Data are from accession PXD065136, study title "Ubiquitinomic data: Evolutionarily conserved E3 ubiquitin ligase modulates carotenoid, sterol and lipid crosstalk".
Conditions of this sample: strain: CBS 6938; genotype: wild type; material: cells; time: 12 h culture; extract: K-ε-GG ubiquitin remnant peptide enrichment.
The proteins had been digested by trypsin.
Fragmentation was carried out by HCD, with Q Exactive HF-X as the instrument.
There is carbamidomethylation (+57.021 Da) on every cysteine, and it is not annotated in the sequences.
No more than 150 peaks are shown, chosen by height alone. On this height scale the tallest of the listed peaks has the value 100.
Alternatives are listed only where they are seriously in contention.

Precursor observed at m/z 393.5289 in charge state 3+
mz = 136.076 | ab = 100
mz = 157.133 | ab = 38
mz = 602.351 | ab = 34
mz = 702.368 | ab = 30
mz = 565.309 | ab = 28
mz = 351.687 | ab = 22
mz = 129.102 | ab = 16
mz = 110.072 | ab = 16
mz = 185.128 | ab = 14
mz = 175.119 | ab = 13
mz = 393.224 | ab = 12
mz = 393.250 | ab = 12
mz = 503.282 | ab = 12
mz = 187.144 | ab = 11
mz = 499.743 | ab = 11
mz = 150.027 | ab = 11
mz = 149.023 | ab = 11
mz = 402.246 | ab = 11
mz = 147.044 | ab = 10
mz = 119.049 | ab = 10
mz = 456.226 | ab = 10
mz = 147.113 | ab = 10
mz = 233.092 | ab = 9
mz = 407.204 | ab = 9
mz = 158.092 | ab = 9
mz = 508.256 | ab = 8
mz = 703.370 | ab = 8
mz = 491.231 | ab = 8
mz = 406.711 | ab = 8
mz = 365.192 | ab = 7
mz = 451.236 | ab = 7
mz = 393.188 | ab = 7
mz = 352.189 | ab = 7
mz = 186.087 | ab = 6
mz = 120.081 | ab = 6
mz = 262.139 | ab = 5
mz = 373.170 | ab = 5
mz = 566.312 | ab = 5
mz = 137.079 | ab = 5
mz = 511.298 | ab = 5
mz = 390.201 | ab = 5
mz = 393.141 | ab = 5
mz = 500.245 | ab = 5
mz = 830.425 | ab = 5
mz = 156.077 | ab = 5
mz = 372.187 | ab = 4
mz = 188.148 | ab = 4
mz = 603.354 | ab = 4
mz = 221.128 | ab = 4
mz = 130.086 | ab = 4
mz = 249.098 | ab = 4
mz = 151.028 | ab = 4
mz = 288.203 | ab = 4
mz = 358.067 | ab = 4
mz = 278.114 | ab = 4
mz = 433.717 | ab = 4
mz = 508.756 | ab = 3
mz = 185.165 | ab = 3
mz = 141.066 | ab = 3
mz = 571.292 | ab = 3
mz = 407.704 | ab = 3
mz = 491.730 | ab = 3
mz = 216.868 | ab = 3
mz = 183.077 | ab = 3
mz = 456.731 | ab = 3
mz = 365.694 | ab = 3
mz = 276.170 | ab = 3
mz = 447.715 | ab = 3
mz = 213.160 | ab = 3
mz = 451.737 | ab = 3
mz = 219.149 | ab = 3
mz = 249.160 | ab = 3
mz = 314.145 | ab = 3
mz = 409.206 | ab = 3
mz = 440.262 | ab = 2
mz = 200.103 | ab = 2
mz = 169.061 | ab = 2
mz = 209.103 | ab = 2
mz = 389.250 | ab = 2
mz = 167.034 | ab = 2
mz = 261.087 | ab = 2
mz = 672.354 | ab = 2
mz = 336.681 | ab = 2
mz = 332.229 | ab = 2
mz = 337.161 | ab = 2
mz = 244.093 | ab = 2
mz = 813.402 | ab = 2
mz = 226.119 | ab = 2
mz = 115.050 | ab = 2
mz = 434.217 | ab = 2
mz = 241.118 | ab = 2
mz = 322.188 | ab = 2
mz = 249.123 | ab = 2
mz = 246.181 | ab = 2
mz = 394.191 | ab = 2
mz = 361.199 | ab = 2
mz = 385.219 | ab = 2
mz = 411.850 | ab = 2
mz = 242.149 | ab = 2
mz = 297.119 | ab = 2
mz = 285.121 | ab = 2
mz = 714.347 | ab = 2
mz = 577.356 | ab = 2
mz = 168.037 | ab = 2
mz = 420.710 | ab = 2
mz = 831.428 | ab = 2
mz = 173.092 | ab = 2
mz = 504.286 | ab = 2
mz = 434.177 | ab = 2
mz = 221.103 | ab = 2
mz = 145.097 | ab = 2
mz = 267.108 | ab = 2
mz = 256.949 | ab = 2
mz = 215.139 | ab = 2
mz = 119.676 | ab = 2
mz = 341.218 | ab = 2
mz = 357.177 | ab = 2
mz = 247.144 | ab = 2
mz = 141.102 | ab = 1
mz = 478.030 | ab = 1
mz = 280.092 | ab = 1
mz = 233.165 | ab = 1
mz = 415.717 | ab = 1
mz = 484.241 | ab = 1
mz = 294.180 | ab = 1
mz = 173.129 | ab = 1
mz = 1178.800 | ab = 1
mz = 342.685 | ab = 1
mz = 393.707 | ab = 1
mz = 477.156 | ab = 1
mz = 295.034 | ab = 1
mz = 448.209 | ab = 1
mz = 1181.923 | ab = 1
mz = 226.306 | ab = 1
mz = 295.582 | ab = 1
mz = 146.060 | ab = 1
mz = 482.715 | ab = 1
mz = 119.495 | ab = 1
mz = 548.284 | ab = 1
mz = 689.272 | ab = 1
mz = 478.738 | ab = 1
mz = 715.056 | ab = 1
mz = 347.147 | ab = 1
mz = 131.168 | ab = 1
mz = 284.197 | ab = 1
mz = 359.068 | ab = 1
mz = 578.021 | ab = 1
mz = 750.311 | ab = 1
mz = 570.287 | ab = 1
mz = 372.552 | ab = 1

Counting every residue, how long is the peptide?
Residue count: 9.

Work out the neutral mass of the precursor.
Neutral mass = 3 × (m/z − 1.00728) = 1177.565 Da.

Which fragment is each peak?
m/z 175.119: y1
m/z 288.203: y2
m/z 402.246: y3
m/z 565.309: y4
m/z 702.368: y5
m/z 351.687: y5^2
m/z 830.425: y6
m/z 415.717: y6^2
m/z 451.236: y7^2
m/z 508.256: y8^2
m/z 278.114: b2
m/z 158.092: y1-NH3
m/z 385.219: y3-NH3
m/z 548.284: y4-NH3
m/z 813.402: y6-NH3
m/z 407.204: y6-NH3^2
m/z 499.743: y8-NH3^2
m/z 261.087: b2-NH3
m/z 186.087: internal-NA
m/z 200.103: internal-AQ
m/z 314.145: internal-NAQ
m/z 337.161: internal-AQH
m/z 110.072: immonium H
m/z 136.076: immonium Y
m/z 137.079: immonium Y M+1
m/z 352.189: y5^2 M+1
m/z 407.704: y6-NH3^2 M+1
m/z 451.737: y7^2 M+1
m/z 500.245: y8-NH3^2 M+1
m/z 508.756: y8^2 M+1
m/z 566.312: y4 M+1
m/z 703.370: y5 M+1
m/z 831.428: y6 M+1

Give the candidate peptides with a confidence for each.
YNAQHYNLR [99%]

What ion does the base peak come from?
m/z 136.076: immonium Y, the immonium ion of tyrosine.

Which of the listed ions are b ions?
b2.

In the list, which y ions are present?
y1, y2, y3, y4, y5, y6, y7 and y8.

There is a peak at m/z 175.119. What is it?
m/z 175.119: y1, the last residue (R), charge 1+.